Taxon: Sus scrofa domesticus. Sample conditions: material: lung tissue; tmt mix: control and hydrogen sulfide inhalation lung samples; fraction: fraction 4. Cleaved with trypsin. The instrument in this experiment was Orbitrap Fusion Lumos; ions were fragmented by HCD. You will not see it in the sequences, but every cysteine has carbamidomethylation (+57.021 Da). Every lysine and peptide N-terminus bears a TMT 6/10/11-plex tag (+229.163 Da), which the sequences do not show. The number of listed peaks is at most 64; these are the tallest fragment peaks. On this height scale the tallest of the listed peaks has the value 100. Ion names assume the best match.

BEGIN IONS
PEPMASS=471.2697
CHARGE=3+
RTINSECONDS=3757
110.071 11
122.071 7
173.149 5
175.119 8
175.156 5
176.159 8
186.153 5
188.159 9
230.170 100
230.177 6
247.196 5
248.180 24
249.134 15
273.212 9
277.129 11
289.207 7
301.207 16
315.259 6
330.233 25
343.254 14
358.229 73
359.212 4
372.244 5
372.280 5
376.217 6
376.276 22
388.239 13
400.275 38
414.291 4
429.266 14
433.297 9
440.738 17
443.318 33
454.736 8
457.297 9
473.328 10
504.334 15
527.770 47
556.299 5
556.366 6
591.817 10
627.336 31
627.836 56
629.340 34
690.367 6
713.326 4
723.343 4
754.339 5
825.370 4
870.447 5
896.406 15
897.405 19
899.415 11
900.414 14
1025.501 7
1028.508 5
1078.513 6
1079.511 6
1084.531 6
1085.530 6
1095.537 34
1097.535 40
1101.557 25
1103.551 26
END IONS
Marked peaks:
m/z 230.170: cleaved tag
m/z 376.276: y1
m/z 301.207: b1
m/z 504.334: y3
m/z 429.266: b2
m/z 273.212: a1
m/z 433.297: y2
m/z 870.447: y7
m/z 556.299: y9++
Peptide call: AQLGGTEAGK and a sodium ion in place of a proton (+21.982 Da), position not fixed by the fragments
Probability: 0.40
Precursor neutral mass: 1410.787 Da